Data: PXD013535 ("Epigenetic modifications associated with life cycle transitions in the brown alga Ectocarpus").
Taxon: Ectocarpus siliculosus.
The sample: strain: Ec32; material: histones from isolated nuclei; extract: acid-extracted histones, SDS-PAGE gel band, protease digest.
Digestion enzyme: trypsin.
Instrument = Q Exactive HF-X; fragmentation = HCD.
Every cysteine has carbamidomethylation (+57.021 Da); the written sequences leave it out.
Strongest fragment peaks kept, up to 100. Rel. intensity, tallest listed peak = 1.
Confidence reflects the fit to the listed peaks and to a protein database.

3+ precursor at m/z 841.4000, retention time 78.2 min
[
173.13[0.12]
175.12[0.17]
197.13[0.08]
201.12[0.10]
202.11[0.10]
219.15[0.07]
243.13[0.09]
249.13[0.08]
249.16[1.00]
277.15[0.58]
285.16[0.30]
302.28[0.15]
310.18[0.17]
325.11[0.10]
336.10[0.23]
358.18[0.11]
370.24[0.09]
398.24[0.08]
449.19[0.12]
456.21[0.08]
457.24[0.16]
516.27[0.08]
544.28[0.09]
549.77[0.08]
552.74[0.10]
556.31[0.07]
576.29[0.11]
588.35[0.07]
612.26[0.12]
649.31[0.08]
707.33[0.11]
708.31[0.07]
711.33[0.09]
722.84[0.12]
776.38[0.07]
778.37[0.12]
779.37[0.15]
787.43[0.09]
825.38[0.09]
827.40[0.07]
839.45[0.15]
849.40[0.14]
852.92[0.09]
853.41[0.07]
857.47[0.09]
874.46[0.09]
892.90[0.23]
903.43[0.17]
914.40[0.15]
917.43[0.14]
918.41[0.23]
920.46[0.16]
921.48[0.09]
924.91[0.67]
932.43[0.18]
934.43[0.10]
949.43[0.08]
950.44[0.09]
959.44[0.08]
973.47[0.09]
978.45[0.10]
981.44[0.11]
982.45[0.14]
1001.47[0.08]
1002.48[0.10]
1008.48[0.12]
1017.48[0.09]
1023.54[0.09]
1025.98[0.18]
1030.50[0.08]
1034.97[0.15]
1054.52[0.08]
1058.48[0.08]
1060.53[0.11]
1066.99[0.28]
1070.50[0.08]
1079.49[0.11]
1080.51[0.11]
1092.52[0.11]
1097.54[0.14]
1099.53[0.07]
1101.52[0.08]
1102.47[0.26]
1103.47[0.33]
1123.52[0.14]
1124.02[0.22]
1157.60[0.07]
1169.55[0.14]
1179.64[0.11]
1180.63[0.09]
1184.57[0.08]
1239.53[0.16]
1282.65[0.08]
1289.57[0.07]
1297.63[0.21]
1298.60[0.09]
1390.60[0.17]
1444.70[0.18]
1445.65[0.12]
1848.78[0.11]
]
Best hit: IYIGNLPM(+15.99)DVTEKDMDDVFYK
Confidence: good, 90%
Formula: C113H172N24O37S2
Matched intensity: 35%
Bond coverage: 9 of 20
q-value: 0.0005
Protein: RRM domain-containing protein (Esi_0000_0324, D8LB97)
Location: 4-24
Protein's organism: Ectocarpus siliculosus
Order not shown by the fragments: I1-Y2, G4-N5, P7-V10, E12-D17, Y20-K21
Interpreted peaks: 310.18 = y2 | 457.24 = y3 | 556.31 = y4 | 1289.57 = y10 | 1390.60 = y11 | 1848.78 = y15 | 924.91 = y15^2 | 981.44 = y16^2 | 1066.99 = y18^2 | 1123.52 = y19^2 | 277.15 = b2 | 892.90 = y15-CH4SO^2 | 1034.97 = y18-CH4SO^2 | 1058.48 = y18-NH3^2 | 544.28 = b5-NH3 | 917.43 = b16-H2O^2 | 249.16 = a2 | 285.16 = internal IGN | 358.18 = internal LPM(+15.99) | 398.24 = internal IGNL | 1124.02 = y19^2 M+1